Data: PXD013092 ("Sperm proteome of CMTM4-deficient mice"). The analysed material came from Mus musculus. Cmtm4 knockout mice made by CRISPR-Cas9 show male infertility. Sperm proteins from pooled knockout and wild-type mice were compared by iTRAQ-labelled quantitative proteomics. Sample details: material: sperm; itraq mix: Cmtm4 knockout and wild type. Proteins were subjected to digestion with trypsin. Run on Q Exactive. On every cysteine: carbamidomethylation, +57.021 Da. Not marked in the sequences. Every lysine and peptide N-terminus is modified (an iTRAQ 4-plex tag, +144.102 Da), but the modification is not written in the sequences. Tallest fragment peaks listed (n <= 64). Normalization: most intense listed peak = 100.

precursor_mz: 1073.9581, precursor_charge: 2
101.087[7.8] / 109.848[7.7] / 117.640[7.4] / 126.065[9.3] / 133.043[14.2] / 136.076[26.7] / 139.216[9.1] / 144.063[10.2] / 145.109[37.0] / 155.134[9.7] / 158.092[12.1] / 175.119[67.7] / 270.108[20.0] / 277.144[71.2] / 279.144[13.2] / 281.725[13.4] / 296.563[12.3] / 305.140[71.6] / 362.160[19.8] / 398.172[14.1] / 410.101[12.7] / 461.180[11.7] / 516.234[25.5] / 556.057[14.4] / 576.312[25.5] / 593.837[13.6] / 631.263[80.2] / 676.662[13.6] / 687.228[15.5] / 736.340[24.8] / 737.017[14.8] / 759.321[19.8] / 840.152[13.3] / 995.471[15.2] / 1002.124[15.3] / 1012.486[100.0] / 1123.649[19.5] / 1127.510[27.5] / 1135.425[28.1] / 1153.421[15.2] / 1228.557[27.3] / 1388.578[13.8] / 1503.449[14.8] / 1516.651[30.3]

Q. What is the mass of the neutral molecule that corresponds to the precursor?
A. The expression (m/z − 1.00728) × 2 evaluates to 2145.902 Da.

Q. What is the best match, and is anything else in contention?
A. CGPGDQCTDYLCSNTVR - very high, 99%

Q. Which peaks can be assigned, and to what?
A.
133.04,immonium C(cam)
136.08,immonium Y
145.11,intact tag
158.09,y1-NH3
175.12,y1
270.11,PGD internal
277.14,a1
305.14,b1
362.16,b2
516.23,b4
576.31,y5
631.26,b5
736.34,y6
759.32,b6
1012.49,y8
1127.51,y9
1135.43,b9
1228.56,y10
1388.58,y11
1516.65,y12

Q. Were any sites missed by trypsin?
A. It has none.

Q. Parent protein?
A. GLIPR1-like protein 2 (Glipr1l2, Q9CQ35), residues 211 to 227.

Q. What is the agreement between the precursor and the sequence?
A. m/z calculated: 1073.9573. Resulting error: +0.8 ppm.

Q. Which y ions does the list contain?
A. y1, y5, y6, y8, y9, y10, y11 and y12.